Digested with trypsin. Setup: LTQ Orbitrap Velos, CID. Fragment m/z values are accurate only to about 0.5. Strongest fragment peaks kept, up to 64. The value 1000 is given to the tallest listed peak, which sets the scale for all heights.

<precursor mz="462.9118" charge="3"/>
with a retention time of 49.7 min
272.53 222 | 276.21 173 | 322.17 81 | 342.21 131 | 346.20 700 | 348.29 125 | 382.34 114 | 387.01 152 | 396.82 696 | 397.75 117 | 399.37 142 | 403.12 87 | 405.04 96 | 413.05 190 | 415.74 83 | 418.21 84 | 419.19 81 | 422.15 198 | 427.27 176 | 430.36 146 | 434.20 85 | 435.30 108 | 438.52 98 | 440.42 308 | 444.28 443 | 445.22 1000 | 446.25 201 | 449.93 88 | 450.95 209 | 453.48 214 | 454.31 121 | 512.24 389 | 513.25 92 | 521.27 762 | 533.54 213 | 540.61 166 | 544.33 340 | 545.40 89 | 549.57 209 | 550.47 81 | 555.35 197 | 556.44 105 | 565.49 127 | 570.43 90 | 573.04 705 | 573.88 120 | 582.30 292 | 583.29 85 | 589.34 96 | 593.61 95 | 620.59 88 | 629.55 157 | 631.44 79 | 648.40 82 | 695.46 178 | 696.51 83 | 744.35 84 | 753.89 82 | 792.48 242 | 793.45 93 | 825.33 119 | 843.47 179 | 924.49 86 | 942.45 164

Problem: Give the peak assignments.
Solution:
346.20	y(3)
445.22	y(4)
544.33	y(5)
322.17	y(6) 2+
629.55	y(12) 2+
403.12	b(4)
631.44	b(6)
744.35	b(7)
843.47	b(8)
422.15	b(8) 2+
942.45	b(9)
521.27	b(10) 2+
512.24	b(10)-H2O 2+
427.27	y(4)-H2O or y(8)-H2O 2+
446.25	y(4) isotope
545.40	y(5) isotope

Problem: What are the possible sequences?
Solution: EASDLDLVVVGNR (0.99)

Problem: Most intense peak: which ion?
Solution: Ion y(4) is the peak at m/z 445.22: the last 4 residues (VGNR), charge 1+.

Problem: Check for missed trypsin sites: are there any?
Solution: No.